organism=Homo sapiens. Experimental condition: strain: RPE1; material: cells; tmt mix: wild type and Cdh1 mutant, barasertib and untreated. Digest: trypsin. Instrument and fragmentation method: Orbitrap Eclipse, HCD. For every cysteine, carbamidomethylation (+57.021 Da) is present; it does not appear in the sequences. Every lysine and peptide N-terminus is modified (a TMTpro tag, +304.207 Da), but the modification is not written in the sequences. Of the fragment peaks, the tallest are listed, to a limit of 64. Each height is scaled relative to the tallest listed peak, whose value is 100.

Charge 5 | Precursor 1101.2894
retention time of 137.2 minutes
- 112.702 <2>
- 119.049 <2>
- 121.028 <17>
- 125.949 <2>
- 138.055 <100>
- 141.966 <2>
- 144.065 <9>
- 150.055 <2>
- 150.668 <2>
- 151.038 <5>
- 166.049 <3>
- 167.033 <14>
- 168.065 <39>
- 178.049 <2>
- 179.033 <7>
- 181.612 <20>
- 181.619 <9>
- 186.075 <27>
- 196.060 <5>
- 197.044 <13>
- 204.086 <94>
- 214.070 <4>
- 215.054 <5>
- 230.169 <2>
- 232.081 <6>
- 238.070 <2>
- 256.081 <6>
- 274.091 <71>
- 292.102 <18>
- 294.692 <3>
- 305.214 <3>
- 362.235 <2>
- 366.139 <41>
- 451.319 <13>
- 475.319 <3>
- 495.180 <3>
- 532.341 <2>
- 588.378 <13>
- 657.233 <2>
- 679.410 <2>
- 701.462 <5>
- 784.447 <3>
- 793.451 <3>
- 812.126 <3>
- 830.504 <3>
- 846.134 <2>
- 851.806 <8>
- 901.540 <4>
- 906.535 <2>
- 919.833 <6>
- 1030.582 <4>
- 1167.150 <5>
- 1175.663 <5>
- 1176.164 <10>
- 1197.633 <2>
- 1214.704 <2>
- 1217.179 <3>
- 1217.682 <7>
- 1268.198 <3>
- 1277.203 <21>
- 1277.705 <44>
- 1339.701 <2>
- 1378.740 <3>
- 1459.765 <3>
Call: GLGFN(HexNAc5Hex6NeuAc4)LTELAEAEIHK, 0.90
Modified residues: an N-glycan of composition HexNAc5Hex6NeuAc4 on N5; Formula: C214[13C]14H367N31[15N]4O118; Theoretical neutral mass: 5501.4144 Da; Bonds covered: 13 of 15; Source protein: Alpha-1-antiproteinase (SERPINA1, P34955); Order taken from the database: T7-E8, L9-A10
Fragment matches:
- 112.702 <2> "unassigned"
- 119.049 <2> "unassigned"
- 121.028 <17> "unassigned"
- 125.949 <2> "unassigned"
- 138.055 <100> "ox HexNAc fragment"
- 141.966 <2> "unassigned"
- 144.065 <9> "ox HexNAc fragment"
- 150.055 <2> "unassigned"
- 150.668 <2> "unassigned"
- 151.038 <5> "unassigned"
- 166.049 <3> "unassigned"
- 167.033 <14> "unassigned"
- 168.065 <39> "ox HexNAc-2H2O"
- 178.049 <2> "unassigned"
- 179.033 <7> "unassigned"
- 181.612 <20> "unassigned"
- 181.619 <9> "unassigned"
- 186.075 <27> "ox HexNAc-H2O"
- 196.060 <5> "unassigned"
- 197.044 <13> "unassigned"
- 204.086 <94> "ox HexNAc"
- 214.070 <4> "unassigned"
- 215.054 <5> "unassigned"
- 230.169 <2> "unassigned"
- 232.081 <6> "unassigned"
- 238.070 <2> "unassigned"
- 256.081 <6> "unassigned"
- 274.091 <71> "ox NeuAc-H2O"
- 292.102 <18> "ox NeuAc"
- 294.692 <3> "y2²⁺"
- 305.214 <3> "tag ion"
- 362.235 <2> "b1"
- 366.139 <41> "ox HexHexNAc"
- 451.319 <13> "y1"
- 475.319 <3> "b2"
- 495.180 <3> "unassigned"
- 532.341 <2> "b3"
- 588.378 <13> "y2"
- 657.233 <2> "ox HexHexNAcNeuAc"
- 679.410 <2> "b4"
- 701.462 <5> "y3"
- 784.447 <3> "unassigned"
- 793.451 <3> "b5"
- 812.126 <3> "unassigned"
- 830.504 <3> "y4"
- 846.134 <2> "unassigned"
- 851.806 <8> "Y1³⁺"
- 901.540 <4> "y5"
- 906.535 <2> "b6"
- 919.833 <6> "unassigned"
- 1030.582 <4> "y6"
- 1167.150 <5> "unassigned"
- 1175.663 <5> "Y0²⁺"
- 1176.164 <10> "Y0²⁺+i"
- 1197.633 <2> "unassigned"
- 1214.704 <2> "y8"
- 1217.179 <3> "unassigned"
- 1217.682 <7> "unassigned"
- 1268.198 <3> "unassigned"
- 1277.203 <21> "Y1²⁺"
- 1277.705 <44> "Y1²⁺+i"
- 1339.701 <2> "unassigned"
- 1378.740 <3> "Y2²⁺"
- 1459.765 <3> "Y3²⁺"